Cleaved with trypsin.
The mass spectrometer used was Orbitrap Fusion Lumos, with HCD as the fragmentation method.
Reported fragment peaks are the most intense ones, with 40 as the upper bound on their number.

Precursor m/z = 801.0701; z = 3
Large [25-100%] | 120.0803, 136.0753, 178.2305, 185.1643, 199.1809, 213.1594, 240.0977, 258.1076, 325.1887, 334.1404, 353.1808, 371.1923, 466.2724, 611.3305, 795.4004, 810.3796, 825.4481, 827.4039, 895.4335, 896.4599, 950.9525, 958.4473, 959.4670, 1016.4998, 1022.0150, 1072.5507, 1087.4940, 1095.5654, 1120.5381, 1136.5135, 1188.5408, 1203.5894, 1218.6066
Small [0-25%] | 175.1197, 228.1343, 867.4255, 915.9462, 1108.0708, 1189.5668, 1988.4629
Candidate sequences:
#1 EQLLQGLGFNLTEMSEGEIHR: 99%
Formula: C103H165N29O35S
Explained intensity: 51%
Backbone bonds with an ion: 11 of 20
Observed mass: 2400.188 Da
Stretches of unproven order: E1-Q2, G6-L7, G8-L11, S15-E16, G17-H20
Marked peaks: 175.12 (y1) | 611.33 (y5) | 827.40 (y7) | 958.45 (y8) | 1087.49 (y9) | 1188.54 (y10) | 810.38 (y14²⁺) | 895.43 (y16²⁺) | 959.47 (y17²⁺) | 1072.55 (y19²⁺) | 258.11 (b2) | 371.19 (b3) | 950.95 (y17-NH3²⁺) | 240.10 (b2-H2O) | 353.18 (b3-H2O) | 466.27 (b4-H2O) | 795.40 (parent-NH3³⁺) | 228.13 (internal NL) | 120.08 (imm. F)